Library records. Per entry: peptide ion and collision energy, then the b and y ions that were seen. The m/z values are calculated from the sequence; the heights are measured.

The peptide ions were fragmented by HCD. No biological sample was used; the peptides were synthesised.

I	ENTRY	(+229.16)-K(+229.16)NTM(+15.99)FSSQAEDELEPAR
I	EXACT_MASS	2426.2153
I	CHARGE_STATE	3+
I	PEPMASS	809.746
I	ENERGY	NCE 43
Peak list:
172.108 [2.0] <y3++>
175.119 [58.0] <y1>
246.156 [4.0] <y2>
294.218 [12.0] <b1++>
343.209 [100.0] <y3>
351.239 [16.0] <b2++>
401.763 [43.0] <b3++>
472.251 [11.0] <y4>
475.281 [10.0] <b4++>
548.815 [3.0] <b5++>
585.336 [26.0] <y5>
587.428 [12.0] <b1>
592.331 [4.0] <b6++>
635.847 [4.0] <b7++>
699.876 [4.0] <b8++>
701.471 [5.0] <b2>
714.378 [49.0] <y6>
802.519 [6.0] <b3>
829.405 [16.0] <y7>
958.448 [8.0] <y8>
1029.485 [16.0] <y9>
1157.543 [4.0] <y10>
1244.575 [9.0] <y11>
1331.607 [6.0] <y12>
1478.676 [3.0] <y13>
END

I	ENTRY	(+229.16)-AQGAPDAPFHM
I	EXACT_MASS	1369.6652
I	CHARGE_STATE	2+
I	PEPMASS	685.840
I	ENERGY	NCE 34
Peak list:
287.117 [100.0] <y2>
301.207 [11.0] <b1>
429.266 [10.0] <b2>
434.186 [9.0] <y3>
486.287 [11.0] <b3>
531.238 [27.0] <y4>
557.324 [64.0] <b4>
602.276 [28.0] <y5>
611.314 [19.0] <b10++>
654.377 [2.0] <b5>
717.302 [1.0] <y6>
769.404 [93.0] <b6>
814.355 [7.0] <y7>
840.441 [79.0] <b7>
937.494 [8.0] <b8>
942.414 [2.0] <y9>
1084.562 [54.0] <b9>
END

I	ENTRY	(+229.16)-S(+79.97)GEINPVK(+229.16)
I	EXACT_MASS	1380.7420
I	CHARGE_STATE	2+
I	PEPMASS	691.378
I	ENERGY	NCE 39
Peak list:
376.276 [100.0] <y1>
397.169 [18.0] <b1>
454.190 [2.0] <b2>
475.344 [9.0] <y2>
572.397 [90.0] <y3>
583.233 [15.0] <b3>
686.440 [26.0] <y4>
696.317 [4.0] <b4>
799.524 [8.0] <y5>
810.360 [8.0] <b5>
928.567 [2.0] <y6>
985.588 [5.0] <y7>
END

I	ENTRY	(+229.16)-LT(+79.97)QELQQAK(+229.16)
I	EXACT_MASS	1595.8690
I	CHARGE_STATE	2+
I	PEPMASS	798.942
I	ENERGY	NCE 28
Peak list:
343.254 [44.0] <b1>
376.276 [51.0] <y1>
447.313 [36.0] <y2>
524.268 [30.0] <b2>
575.371 [28.0] <y3>
652.327 [10.0] <b3>
703.430 [32.0] <y4>
781.369 [21.0] <b4>
816.514 [49.0] <y5>
894.453 [14.0] <b5>
945.557 [30.0] <y6>
1022.512 [7.0] <b6>
1073.615 [100.0] <y7>
1150.571 [8.0] <b7>
1221.608 [10.0] <b8>
1254.629 [7.0] <y8>
END

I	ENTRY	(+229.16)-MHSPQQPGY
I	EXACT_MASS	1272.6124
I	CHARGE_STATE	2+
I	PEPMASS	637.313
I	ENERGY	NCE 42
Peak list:
182.081 [9.0] <y1>
239.103 [16.0] <y2>
336.155 [36.0] <y3>
341.681 [14.0] <b4++>
361.211 [50.0] <b1>
405.710 [16.0] <b5++>
469.739 [2.0] <b6++>
498.270 [77.0] <b2>
585.302 [100.0] <b3>
682.354 [5.0] <b4>
810.413 [27.0] <b5>
938.472 [8.0] <b6>
END

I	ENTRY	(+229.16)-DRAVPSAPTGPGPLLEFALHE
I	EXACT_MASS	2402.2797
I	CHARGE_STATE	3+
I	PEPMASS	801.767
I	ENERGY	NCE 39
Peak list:
148.060 [3.0] <y1>
251.153 [20.0] <b2++>
285.119 [100.0] <y2>
286.671 [3.0] <b3++>
345.197 [8.0] <b1>
384.732 [5.0] <b5++>
398.203 [13.0] <y3>
428.248 [16.0] <b6++>
463.766 [18.0] <b7++>
469.241 [9.0] <y4>
501.298 [6.0] <b2>
512.293 [14.0] <b8++>
562.817 [15.0] <b9++>
572.335 [6.0] <b3>
591.327 [33.0] <b10++>
611.827 [4.0] <y11++>
616.309 [9.0] <y5>
639.854 [6.0] <b11++>
640.338 [4.0] <y12++>
668.365 [80.0] <b12++>
671.404 [22.0] <b4>
716.891 [16.0] <b13++>
745.352 [5.0] <y6>
773.433 [66.0] <b14++>
829.975 [17.0] <b15++>
855.489 [13.0] <b6>
858.436 [6.0] <y7>
894.496 [46.0] <b16++>
926.526 [32.0] <b7>
968.031 [7.0] <b17++>
971.520 [5.0] <y8>
1003.549 [7.0] <b18++>
1068.572 [4.0] <y9>
1124.626 [7.0] <b9>
1181.648 [20.0] <b10>
1335.722 [8.0] <b12>
END

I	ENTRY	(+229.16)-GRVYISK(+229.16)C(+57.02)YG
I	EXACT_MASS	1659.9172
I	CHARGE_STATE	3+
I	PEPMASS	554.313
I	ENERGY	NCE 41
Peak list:
222.150 [48.4] <b2++>
239.103 [17.2] <y2>
287.192 [7.8] <b1>
353.216 [12.5] <b4++>
399.133 [14.1] <y3>
409.758 [6.2] <b5++>
443.293 [14.1] <b2>
453.274 [12.5] <b6++>
542.361 [4.7] <b3>
631.903 [7.8] <b7++>
705.424 [20.3] <b4>
756.391 [31.2] <y4>
818.509 [15.6] <b5>
843.423 [100.0] <y5>
905.541 [39.1] <b6>
956.507 [26.6] <y6>
1119.571 [18.8] <y7>
1218.639 [7.8] <y8>
END

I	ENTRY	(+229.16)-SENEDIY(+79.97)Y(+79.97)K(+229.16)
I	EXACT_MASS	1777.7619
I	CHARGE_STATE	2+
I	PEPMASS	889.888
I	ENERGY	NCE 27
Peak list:
317.202 [36.0] <b1>
376.276 [38.0] <y1>
446.245 [58.0] <b2>
560.288 [33.0] <b3>
619.305 [16.0] <y2>
689.330 [42.0] <b4>
804.357 [100.0] <b5>
862.335 [28.0] <y3>
917.441 [26.0] <b6>
975.419 [74.0] <y4>
1090.446 [31.0] <y5>
1160.471 [8.0] <b7>
1219.489 [9.0] <y6>
1333.532 [19.0] <y7>
1403.501 [9.0] <b8>
1462.574 [4.0] <y8>
END

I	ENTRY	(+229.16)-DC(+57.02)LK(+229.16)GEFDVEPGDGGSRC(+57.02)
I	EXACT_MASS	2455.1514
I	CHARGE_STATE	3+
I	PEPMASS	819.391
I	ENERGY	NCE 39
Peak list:
179.048 [26.0] <y1>
335.150 [4.0] <y2>
345.197 [49.0] <b1>
403.167 [2.0] <y8++>
422.182 [2.0] <y3>
479.203 [3.0] <y4>
488.289 [6.0] <b4++>
505.228 [16.0] <b2>
516.799 [4.0] <b5++>
536.225 [100.0] <y5>
581.321 [13.0] <b6++>
618.312 [7.0] <b3>
651.252 [14.0] <y6>
654.855 [5.0] <b7++>
708.273 [6.0] <y7>
712.368 [62.0] <b8++>
761.902 [7.0] <b9++>
805.326 [18.0] <y8>
826.424 [7.0] <b10++>
934.368 [2.0] <y9>
960.974 [2.0] <b13++>
1033.437 [7.0] <y10>
1423.729 [2.0] <b8>
END